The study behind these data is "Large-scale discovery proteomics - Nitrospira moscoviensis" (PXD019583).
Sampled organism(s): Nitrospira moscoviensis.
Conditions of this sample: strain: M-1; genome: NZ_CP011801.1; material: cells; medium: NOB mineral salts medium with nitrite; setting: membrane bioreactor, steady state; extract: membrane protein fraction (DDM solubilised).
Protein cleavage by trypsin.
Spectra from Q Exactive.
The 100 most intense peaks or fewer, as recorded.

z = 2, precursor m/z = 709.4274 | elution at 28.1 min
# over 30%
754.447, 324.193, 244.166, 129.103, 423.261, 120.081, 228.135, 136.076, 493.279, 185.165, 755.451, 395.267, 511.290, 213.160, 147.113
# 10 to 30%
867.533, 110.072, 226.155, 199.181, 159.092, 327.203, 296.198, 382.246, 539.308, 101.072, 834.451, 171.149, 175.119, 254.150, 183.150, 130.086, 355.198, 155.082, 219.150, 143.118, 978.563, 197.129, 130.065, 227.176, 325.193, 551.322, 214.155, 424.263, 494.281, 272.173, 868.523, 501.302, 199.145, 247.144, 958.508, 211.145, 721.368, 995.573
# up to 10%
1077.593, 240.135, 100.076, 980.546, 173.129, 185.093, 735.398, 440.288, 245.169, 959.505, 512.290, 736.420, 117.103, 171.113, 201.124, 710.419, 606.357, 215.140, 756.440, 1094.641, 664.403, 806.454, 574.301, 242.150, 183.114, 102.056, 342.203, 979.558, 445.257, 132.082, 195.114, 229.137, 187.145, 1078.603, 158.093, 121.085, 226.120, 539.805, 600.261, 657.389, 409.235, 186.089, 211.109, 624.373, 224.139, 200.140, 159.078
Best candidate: [-17.0265]-QIVVQLPGVKEPK - confident, 99%
Elemental formula: C66H112N16O18 | Explained intensity: 48% | Bonds covered: 8 of 12 | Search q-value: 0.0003 | Source protein: Protein translocase subunit SecD (secD, A0A0K2GGE0) | Residues: 181-193 | Measured neutral mass: 1416.840 Da | Residues the ladder does not order: Q1-V3, G8-V9, K10-E11
Matched peaks: imm(Q) = 101.072, imm(E) = 102.056, y(1)-H2O+ = 129.103, y(1)-NH3+ = 130.086, y(1)+ = 147.113, a(2)+ = 197.129, y(2)-H2O+ = 226.155, y(2)+ = 244.166, y(2)+ isotope = 245.169, int. PGV = 254.150, a(3)+ = 296.198, b(3)+ = 324.193, b(3)+ isotope = 325.193, int. VVQ = 327.203, y(3)-H2O+ = 355.198, int. PGVK = 382.246, a(4)+ = 395.267, b(4)+ = 423.261, b(4)+ isotope = 424.263, int. IVVQ = 440.288, y(4)+ = 501.302, int. PGVKE = 511.290, int. PGVKE isotope = 512.290, b(5)+ = 551.322, y(6)+ = 657.389, b(6)+ = 664.403, y(7)+ = 754.447, y(7)+ isotope = 755.451, y(8)+ = 867.533, y(9)-NH3+ = 978.563, y(9)-NH3+ isotope = 979.558